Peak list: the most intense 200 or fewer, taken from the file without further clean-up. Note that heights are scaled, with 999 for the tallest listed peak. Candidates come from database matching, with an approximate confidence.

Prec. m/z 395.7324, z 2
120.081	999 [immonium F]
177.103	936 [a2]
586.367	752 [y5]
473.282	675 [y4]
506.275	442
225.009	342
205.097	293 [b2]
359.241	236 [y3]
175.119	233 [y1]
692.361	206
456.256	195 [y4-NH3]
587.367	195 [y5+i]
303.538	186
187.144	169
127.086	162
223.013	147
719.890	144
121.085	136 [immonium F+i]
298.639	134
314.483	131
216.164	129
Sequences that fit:
#1 GFLNLAR (almost certain)
Modified residues: none
Calculated mass: 789.4497 Da
Error: +0.7 ppm
Bonds covered: 4 of 6
Observed mass: 789.450 Da
Order taken from the database: G1-F2, L5-A6

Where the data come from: Protease for the digest: trypsin. Note that the data were acquired on Q Exactive HF with HCD fragmentation.